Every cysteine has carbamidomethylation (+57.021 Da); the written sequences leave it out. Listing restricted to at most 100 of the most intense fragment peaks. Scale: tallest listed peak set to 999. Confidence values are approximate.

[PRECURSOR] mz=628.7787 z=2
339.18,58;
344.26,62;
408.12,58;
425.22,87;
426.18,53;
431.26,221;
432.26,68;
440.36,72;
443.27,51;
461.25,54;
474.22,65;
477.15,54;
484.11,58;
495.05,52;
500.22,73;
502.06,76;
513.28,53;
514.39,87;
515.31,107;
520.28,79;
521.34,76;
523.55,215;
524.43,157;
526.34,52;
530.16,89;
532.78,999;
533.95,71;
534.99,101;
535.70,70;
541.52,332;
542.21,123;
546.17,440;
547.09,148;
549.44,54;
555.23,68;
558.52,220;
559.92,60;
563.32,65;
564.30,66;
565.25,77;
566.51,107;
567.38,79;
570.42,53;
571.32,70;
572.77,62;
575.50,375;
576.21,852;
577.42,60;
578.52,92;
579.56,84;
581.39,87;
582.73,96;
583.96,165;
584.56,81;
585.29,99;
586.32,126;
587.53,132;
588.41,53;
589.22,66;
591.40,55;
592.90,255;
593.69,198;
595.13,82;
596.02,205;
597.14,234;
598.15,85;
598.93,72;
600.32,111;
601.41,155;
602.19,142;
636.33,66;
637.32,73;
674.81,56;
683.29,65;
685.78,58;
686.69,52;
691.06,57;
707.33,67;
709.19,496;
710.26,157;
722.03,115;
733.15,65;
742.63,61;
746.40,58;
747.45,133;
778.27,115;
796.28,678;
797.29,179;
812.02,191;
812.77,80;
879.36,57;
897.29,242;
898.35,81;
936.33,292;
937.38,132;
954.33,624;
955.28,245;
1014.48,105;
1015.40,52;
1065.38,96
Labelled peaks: y2 +YR(+6) at 344.26, y3 +S at 431.26, y4 +D at 546.17, y5 +Y at 709.19, y6 +S at 796.28, y7 +T at 897.29, y8 +G at 954.33, y9^2 +Q at 541.52, y10^2 +S at 585.29, b5 at 461.25, y6-18 at 778.27, y7-18 at 879.36, y8-18 at 936.33, y9-17 at 1065.38, y9-18^2 at 532.78, y10-18^2 at 576.21, b6-18 at 530.16, y3 M+1 at 432.26, y4 M+1 at 547.09, y5 M+1 at 710.26, y6 M+1 at 797.29, y7 M+1 at 898.35, y8-18 M+1 at 937.38, y8 M+1 at 955.28
Interpretation: SSQGTSYDSYR(+6) - 99%
PTMs: a heavy SILAC label on R11
Formula: C45[13C]6H75N15O22
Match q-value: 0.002
Protein match: Gem-associated protein 4 (GEMIN4, P57678)
Location: 337-347
Order not shown by the fragments: Y10-R11

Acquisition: Source species: Homo sapiens. The sample: strain: RPE-1; material: cell lysate; extract: GFP nanotrap immunoprecipitation; silac channels: GFP (light), GFP-SNX3 (medium), GFP-SNX12 (heavy). The protease used was trypsin. MS2 spectra: CID, acquired on LTQ Orbitrap Velos. Fragments were measured at unit resolution, so match them within 0.5 m/z.